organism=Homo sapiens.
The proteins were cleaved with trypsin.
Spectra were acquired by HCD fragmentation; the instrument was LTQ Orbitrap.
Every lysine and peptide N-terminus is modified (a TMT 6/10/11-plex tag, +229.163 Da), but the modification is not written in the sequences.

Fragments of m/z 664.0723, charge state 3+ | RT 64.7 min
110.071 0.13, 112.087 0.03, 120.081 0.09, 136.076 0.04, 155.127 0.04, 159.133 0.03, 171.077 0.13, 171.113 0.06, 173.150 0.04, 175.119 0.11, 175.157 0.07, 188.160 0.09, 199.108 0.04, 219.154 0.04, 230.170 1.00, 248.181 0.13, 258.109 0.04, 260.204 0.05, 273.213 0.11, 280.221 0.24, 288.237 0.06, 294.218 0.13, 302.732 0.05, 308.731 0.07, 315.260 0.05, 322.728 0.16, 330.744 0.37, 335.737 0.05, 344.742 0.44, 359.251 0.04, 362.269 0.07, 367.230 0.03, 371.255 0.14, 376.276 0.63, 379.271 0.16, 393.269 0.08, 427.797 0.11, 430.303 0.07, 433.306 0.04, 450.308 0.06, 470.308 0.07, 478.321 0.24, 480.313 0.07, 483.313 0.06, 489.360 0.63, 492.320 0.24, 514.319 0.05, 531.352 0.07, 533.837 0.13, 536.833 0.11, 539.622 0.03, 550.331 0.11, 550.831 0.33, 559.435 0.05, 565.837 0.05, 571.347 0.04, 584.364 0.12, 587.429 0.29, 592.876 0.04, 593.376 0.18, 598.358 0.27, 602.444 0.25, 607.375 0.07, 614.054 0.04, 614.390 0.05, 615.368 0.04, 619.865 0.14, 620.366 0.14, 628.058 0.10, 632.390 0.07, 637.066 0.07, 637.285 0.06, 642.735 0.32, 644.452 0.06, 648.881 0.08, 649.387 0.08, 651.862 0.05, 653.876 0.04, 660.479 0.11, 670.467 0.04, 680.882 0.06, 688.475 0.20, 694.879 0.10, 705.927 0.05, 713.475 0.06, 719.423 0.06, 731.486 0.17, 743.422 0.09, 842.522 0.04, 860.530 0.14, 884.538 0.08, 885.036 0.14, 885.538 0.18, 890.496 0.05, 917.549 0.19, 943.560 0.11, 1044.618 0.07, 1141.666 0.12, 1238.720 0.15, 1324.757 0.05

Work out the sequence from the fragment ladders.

Precursor at m/z 664.0723 and 3+, hence neutral mass 1989.195 Da.

Start at 19.018 (water plus a proton) and follow the y series from the C-terminus:
y1 376.276: +357.258 = K(+229.16)
y2 489.360: +113.084 = L/I
y3 602.444: +113.084 = L/I
y4 731.486: +129.042 = E
y5 860.530: +129.044 = E
From: last y ion; to: whole peptide (MH+); difference: 1129.67 = unidentified residues

From the N-terminus, the b series, with one proton (1.007) as its origin:
b1 587.429: +586.422 = K(+229.16) with the terminal +229.16
b2 688.475: +101.046 = T

Between the cleavages of b 688.475 and y 860.530, by the precursor mass: 442.20 = unidentified residues

Reading, N- to C-terminus: KT<442.20>EELLK (unresolved stretches are given as masses). Read L as L or I.

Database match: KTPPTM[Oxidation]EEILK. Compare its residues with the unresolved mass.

442.20 Da is PPTM[Oxidation], whose residues add up to 442.189.
Peptide mass: 1989.179 Da (calculated).

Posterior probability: 90%
Explained peaks: cleaved tag 230.17, b1(2+) 294.22, b2-18(2+) 335.74, b2(2+) 344.74, y1-17 359.25, y1 376.28, b3(2+) 393.27, b5-18(2+) 483.31, y2 489.36, b5(2+) 492.32, a1 559.44, b6(2+) 565.84, b1 587.43, y3 602.44, y9-64(2+) 619.87, y9-64(2+) iso1 620.37, prec-64(3+) 642.74, y9(2+) 651.86, a2 660.48, b2-18 670.47, b2 688.48, b8(2+) 694.88, y4-18 713.48, y4 731.49, y5-18 842.52, y5 860.53, y7-64 1044.62, y8-64 1141.67, y9-64 1238.72, b8-64 1324.76